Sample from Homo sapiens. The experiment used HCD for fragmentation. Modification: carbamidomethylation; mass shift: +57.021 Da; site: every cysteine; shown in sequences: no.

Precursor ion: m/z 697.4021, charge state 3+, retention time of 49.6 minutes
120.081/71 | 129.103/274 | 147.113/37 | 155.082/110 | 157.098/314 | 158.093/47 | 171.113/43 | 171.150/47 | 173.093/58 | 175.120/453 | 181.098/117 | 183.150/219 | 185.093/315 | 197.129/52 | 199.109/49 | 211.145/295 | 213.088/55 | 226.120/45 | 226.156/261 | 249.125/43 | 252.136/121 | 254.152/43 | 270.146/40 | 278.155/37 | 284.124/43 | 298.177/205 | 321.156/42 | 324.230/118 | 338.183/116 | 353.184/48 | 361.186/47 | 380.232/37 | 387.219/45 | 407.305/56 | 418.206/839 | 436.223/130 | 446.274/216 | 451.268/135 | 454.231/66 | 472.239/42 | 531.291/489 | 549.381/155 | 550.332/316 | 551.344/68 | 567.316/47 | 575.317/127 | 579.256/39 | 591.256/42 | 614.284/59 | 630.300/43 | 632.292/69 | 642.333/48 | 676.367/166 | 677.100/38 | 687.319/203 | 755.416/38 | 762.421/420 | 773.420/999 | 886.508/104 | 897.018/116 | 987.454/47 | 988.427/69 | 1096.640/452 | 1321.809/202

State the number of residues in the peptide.
It has 20 residues.

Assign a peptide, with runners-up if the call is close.
SPLPTATTPKPLIPTEASIR [near certain, 99%]

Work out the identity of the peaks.
157.098 → a2
158.093 → y1-NH3
175.120 → y1
185.093 → b2
252.136 → internal PTA-H2O
270.146 → internal PTA
298.177 → b3
324.230 → internal PLI
387.219 → y7++
446.274 → y4
472.239 → internal PTATT
549.381 → internal PKPLI
567.316 → b6
575.317 → y5
676.367 → y6
755.416 → y7-H2O
773.420 → y7
886.508 → y8
897.018 → y17++
1096.640 → y10